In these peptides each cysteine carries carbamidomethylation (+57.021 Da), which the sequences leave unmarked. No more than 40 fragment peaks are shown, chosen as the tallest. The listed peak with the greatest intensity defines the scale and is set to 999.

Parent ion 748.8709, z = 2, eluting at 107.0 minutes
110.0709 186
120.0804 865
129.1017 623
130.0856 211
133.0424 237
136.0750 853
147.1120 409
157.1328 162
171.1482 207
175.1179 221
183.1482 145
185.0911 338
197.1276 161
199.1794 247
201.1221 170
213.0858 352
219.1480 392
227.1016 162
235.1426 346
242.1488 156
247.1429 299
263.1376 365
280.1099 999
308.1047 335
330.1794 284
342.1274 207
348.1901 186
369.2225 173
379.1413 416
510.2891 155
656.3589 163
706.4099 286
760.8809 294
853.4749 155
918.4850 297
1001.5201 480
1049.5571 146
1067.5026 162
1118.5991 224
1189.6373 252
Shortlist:
1. CFASLSDLSQLQK - 90%
Elemental formula: C64H105N17O22S; Theoretical neutral mass: 1495.7341 Da; Mass error: -4.6 ppm; Bonds covered: 4 of 12; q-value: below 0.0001; From protein: Caspase-8-like (LOC115573378, A0A671WWF6)
Annotation:
- 120.0804: immonium F
- 129.1017: y1-H2O
- 130.0856: y1-NH3
- 133.0424: a1
- 147.1120: y1
- 280.1099: a2
- 308.1047: b2
- 379.1413: b3
- 918.4850: y8
- 1118.5991: y10
- 1189.6373: y11

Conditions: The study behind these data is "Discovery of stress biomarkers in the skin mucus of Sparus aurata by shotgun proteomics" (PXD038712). Derived from Sparus aurata. Experimental condition: material: skin mucus; treatment: hypoxia. Proteolysis was carried out with trypsin. The mass spectrometer was Q Exactive.